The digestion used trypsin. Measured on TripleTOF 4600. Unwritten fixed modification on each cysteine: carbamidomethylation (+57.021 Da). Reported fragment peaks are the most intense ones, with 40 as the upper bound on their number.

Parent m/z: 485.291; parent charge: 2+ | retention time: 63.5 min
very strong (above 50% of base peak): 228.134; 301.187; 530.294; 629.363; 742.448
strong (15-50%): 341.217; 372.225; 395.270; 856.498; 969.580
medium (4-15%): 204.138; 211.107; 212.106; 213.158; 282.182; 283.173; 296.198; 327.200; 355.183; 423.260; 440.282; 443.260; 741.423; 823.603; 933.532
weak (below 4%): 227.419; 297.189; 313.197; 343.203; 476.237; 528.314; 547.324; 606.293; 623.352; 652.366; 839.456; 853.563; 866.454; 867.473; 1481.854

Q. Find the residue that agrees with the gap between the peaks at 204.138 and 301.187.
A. Taking the difference yields 97.049, in agreement with proline (P), residue mass 97.053.

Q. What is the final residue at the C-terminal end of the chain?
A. Lysine (K).

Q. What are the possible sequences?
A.
- LNLVSAAPGK | confident

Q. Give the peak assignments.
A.
204.138  y2
211.107  b2-NH3
213.158  int. LV
228.134  b2
301.187  y3
341.217  b3
372.225  y4
423.260  b4-NH3
440.282  b4
443.260  y5
530.294  y6
629.363  y7
652.366  b7-NH3
742.448  y8
839.456  y9-NH3
856.498  y9
969.580  precursor